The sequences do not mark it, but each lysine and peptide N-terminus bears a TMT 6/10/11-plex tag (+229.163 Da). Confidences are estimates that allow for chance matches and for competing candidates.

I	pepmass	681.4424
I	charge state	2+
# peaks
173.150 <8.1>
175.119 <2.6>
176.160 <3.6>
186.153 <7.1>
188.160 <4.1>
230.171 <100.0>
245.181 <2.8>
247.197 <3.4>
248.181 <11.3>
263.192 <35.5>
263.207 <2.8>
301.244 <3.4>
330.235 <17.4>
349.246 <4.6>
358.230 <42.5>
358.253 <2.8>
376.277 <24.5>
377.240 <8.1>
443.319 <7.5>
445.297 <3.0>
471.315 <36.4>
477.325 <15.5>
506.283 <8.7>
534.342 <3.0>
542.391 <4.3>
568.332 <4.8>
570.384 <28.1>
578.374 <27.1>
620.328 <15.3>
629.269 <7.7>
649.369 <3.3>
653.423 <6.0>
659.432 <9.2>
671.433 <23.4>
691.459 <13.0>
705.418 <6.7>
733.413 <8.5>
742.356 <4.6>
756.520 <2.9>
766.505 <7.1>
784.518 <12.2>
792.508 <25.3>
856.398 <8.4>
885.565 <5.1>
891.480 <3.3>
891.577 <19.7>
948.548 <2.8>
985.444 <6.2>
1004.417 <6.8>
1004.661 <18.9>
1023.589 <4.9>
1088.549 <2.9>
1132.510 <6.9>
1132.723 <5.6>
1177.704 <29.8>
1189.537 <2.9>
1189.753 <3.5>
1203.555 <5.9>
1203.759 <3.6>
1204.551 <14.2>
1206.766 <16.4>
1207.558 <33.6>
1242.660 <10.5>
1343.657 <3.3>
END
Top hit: QLVTITTK
Certainty: 99%
Modified residues: only the fixed ones
Elemental formula: C56[13C]8H114N12[15N]2O17
Matched intensity: 56%
From protein: GIT ArfGAP 2 (GIT2, A0A8C0P3T1)
Taxon: Canis lupus
Precursor neutral mass: 1360.870 Da
Stretches of unproven order: none
Matched peaks: {"tag ion": 230.17, "a1": 330.24, "b1": 358.23, "y1": 376.28, "a2": 443.32, "b2": 471.32, "y2": 477.33, "a3": 542.39, "b3": 570.38, "y3": 578.37, "b4-18": 653.42, "b4": 671.43, "y4": 691.46, "a5": 756.52, "b5-18": 766.51, "b5": 784.52, "y5": 792.51, "b6": 885.57, "y6": 891.58, "y7": 1004.66}

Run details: The sample material stems from Canis lupus familiaris. Conditions of this sample: strain: MDCK-II. enzyme=trypsin. Instrument: Orbitrap Fusion Lumos.